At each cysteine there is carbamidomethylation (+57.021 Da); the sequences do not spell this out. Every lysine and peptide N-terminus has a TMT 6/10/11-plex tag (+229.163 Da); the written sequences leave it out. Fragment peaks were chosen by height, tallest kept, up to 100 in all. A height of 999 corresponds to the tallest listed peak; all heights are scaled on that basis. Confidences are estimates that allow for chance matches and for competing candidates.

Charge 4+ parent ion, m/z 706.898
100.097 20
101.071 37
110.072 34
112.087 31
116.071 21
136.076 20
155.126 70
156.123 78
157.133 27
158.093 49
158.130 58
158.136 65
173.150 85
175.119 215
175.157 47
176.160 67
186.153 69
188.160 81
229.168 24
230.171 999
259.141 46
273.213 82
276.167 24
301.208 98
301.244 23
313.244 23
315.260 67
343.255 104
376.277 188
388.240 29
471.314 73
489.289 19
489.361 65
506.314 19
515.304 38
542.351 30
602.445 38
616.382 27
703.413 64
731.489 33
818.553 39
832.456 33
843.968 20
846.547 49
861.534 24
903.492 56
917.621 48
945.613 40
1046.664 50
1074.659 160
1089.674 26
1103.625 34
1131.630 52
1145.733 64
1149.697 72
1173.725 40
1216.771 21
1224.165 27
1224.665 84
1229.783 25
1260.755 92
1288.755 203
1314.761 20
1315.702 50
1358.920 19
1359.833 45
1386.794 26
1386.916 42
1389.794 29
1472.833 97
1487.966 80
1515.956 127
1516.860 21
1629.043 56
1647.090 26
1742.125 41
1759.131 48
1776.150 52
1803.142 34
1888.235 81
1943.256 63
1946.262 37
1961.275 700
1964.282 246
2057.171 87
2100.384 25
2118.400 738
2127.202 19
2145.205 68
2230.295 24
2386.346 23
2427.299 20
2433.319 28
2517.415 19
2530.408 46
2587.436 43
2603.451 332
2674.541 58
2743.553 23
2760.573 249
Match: ASTKVEVDM[Oxidation]EKAESLQVTR, 99%
Modified residues: oxidation on M9; Calculated mass: 2823.5620 Da; Matched intensity: 35%; Cleavages seen: 16 of 18; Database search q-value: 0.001; Protein: Vesicle-fusing ATPase (NSF, P46459); Protein's organism: Homo sapiens; Observed mass: 2823.563 Da
Peak identities: 175.119: y1, 276.167: y2, 616.382: y5, 703.413: y6, 832.456: y7, 903.492: y8, 1260.755: y9, 1389.794: y10, 301.208: b1, 388.240: b2, 489.289: b3, 846.547: b4, 945.613: b5, 1074.659: b6, 1173.725: b7, 1288.755: b8, 158.093: y1-NH3, 259.141: y2-NH3, 1472.833: y11-CH4SO, 2145.205: b14-CH4SO, 2386.346: b16-CH4SO, 2433.319: b16-NH3, 273.213: a1, 818.553: a4, 917.621: a5, 1046.664: a6, 1145.733: a7, 101.071: Q immonium, 112.087: R-NH3 immonium, 230.171: tag ion

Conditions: Organism(s): Homo sapiens. Recorded for this sample: strain: iPSC line with NKX2-1 GFP and SFTPC tdTomato reporters; material: iPSC-derived alveolar epithelial type 2 cells; genotype: doxycycline-inducible KRAS G12D in AAVS1; extract: whole proteome; tmt mix: doxycycline vs vehicle. Proteolytic enzyme: trypsin. Measurements were performed with Q Exactive HF-X as the instrument. Where isotope peaks gave a fragment's charge, it was converted to its singly charged m/z.